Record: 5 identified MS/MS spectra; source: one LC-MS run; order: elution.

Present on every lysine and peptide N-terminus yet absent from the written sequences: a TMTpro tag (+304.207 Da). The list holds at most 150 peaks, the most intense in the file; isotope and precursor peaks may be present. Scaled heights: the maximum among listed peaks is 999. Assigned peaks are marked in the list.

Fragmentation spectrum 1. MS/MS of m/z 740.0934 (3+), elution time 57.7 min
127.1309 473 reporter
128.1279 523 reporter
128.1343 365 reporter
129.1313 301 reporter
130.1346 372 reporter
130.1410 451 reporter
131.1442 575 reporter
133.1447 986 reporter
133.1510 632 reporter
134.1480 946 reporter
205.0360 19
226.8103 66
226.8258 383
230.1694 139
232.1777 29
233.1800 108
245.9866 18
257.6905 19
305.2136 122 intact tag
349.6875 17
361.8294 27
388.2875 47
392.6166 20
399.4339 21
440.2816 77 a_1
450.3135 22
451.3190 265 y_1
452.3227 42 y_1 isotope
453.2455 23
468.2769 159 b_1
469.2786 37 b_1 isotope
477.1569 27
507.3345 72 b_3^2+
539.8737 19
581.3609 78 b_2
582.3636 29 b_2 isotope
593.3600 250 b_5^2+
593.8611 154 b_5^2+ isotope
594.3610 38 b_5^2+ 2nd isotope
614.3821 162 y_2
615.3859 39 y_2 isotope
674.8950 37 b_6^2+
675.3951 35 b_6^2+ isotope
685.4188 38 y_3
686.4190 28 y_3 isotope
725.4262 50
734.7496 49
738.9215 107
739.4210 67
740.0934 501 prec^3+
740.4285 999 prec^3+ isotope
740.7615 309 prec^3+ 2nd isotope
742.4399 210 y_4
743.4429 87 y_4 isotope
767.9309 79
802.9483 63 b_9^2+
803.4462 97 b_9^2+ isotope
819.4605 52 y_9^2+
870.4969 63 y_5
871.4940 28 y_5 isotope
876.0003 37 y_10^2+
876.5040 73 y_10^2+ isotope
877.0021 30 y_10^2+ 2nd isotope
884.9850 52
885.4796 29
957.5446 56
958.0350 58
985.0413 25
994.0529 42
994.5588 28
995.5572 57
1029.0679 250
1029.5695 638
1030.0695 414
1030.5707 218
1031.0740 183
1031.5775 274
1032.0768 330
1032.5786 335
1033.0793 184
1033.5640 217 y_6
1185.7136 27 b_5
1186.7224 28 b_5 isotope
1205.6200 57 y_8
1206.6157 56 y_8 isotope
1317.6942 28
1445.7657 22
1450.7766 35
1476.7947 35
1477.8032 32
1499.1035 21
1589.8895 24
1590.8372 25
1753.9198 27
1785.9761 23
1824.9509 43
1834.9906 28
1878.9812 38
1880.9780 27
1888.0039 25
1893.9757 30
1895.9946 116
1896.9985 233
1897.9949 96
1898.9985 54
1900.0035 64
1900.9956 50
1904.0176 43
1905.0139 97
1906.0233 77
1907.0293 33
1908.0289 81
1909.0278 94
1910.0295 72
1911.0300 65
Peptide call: YLKGDYQGAYK [99%]
PTMs: only the fixed ones | Mass error: -1.4 ppm | Matched intensity: 62% | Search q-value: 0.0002

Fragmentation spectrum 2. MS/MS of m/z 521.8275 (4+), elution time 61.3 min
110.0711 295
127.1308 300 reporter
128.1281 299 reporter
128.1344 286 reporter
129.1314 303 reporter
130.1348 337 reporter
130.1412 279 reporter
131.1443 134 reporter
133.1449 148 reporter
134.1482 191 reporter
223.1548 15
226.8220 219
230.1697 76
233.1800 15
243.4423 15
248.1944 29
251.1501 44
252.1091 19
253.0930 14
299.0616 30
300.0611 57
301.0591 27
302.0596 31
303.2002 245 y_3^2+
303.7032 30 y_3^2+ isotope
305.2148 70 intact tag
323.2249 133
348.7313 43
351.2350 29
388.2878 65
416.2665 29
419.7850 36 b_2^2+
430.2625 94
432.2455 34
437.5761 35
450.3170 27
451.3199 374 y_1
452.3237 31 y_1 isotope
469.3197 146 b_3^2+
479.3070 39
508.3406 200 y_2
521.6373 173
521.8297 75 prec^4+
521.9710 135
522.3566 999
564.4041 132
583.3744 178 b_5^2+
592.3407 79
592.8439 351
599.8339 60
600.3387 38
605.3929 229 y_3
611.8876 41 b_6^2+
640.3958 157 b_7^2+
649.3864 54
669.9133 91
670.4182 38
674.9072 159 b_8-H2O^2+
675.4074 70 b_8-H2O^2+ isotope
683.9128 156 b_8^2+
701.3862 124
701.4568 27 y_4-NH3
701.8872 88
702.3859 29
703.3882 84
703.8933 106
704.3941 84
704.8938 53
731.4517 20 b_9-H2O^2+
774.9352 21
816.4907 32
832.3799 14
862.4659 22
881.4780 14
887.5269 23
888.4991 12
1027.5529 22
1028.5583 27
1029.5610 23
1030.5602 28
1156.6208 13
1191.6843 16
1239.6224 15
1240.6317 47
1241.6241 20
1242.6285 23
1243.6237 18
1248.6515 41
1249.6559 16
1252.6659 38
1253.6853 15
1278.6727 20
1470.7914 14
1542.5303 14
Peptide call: KTVLDGGSLPGK [99%]
PTMs: only the fixed ones | Mass error: -0.7 ppm | Matched intensity: 49% | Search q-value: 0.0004

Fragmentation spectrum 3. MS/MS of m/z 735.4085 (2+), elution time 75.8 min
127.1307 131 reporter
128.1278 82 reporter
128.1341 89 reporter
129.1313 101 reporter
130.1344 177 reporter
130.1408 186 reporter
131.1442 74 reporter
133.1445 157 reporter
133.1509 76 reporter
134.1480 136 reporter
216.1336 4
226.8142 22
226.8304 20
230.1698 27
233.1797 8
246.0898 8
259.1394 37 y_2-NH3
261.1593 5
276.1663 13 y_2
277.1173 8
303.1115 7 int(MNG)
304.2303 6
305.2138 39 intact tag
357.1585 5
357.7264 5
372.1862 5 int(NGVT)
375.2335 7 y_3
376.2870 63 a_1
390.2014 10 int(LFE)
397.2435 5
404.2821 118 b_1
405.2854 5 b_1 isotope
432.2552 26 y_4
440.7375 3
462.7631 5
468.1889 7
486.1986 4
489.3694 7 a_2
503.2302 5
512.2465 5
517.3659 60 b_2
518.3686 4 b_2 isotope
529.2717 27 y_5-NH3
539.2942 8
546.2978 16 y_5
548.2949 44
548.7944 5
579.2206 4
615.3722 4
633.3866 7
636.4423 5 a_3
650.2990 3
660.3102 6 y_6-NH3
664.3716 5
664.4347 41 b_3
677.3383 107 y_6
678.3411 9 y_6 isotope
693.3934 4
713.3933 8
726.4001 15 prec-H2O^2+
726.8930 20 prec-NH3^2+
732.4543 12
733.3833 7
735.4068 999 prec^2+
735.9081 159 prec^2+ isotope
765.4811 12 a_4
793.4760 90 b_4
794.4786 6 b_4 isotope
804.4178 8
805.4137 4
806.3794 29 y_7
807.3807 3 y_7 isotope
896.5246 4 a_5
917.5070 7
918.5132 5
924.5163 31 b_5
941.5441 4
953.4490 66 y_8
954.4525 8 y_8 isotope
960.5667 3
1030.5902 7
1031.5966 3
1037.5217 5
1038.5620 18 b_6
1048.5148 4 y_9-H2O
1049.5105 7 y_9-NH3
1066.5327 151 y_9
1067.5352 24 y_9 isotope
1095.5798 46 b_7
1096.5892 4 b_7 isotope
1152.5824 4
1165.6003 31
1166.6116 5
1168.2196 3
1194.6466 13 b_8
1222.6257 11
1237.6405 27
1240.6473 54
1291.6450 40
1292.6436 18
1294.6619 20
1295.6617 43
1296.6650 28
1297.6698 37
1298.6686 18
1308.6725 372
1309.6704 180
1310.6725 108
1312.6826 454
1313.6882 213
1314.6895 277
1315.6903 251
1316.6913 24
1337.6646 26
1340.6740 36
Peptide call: VLFEMNGVTR [99%]
PTMs: only the fixed ones | Mass error: -0.6 ppm | Matched intensity: 58% | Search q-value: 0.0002

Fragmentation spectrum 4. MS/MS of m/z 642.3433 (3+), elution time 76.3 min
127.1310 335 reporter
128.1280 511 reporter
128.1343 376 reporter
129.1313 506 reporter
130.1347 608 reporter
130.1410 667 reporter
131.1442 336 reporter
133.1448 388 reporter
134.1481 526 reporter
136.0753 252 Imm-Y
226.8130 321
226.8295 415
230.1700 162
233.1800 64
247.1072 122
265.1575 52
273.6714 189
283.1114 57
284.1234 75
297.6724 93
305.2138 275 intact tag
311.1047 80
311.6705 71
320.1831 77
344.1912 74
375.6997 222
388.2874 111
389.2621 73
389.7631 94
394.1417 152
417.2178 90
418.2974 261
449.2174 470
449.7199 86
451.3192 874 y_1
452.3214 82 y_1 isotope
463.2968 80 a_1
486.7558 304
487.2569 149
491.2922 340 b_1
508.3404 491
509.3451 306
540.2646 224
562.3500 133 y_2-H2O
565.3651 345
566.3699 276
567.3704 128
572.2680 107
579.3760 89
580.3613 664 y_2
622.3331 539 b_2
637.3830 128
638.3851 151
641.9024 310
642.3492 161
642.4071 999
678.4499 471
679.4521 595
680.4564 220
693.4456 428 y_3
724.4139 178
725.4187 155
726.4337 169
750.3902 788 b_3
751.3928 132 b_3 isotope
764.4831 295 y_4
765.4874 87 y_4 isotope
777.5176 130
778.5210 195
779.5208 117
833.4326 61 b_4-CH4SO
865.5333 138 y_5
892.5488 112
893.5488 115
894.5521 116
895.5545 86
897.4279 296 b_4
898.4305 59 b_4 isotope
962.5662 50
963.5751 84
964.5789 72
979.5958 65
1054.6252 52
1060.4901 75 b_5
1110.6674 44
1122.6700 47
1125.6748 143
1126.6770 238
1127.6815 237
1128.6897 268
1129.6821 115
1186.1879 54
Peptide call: WMQM[Oxidation]YTALEK [99%]
PTMs: oxidation on M4 | Mass error: -0.2 ppm | Matched intensity: 46% | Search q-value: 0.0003
Further peaks fit a co-eluting peptide: LFIVDSM[Oxidation]ASEGK, charge 3, m/z 641.02; its peaks: y_2 508.3404, b_2 565.3651, y_3 637.3830, b_3 678.4499, y_4 724.4139, b_4 777.5176, b_5 892.5488

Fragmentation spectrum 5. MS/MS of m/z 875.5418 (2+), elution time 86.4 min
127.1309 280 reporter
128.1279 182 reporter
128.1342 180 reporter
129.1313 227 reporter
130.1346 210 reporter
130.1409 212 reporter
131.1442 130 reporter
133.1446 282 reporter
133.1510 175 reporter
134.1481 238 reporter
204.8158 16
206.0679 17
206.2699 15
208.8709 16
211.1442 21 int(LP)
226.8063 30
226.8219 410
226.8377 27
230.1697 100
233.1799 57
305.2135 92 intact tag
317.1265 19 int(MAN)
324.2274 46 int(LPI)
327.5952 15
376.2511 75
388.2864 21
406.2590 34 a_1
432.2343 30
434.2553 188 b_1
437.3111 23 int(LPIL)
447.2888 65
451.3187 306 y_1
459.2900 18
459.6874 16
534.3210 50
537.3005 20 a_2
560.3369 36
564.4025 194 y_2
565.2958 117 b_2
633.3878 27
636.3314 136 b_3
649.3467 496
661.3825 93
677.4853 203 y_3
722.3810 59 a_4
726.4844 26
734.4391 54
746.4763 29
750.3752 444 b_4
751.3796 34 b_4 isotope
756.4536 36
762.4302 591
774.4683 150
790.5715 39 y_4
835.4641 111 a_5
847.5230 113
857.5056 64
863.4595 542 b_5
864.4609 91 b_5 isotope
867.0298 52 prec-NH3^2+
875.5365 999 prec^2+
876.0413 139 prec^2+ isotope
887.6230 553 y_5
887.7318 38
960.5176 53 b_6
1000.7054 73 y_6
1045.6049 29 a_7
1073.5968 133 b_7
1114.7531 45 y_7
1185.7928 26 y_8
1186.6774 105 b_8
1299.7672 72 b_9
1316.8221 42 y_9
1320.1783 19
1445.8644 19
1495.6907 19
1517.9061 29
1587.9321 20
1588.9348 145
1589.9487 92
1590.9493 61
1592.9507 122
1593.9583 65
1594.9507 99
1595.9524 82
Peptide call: EMANLPILLK [99%]
PTMs: only the fixed ones | Mass error: -1.7 ppm | Matched intensity: 67% | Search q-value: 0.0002

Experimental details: The sample was sourced from Bdellovibrio bacteriovorus HD100. Experimental condition: strain: HD100 and K-12 MG1655; material: cell pellet; genotype: wild type; medium: Ca/HEPES buffer. Proteolytic enzyme: trypsin. Measurements were performed with Orbitrap Fusion Lumos as the instrument.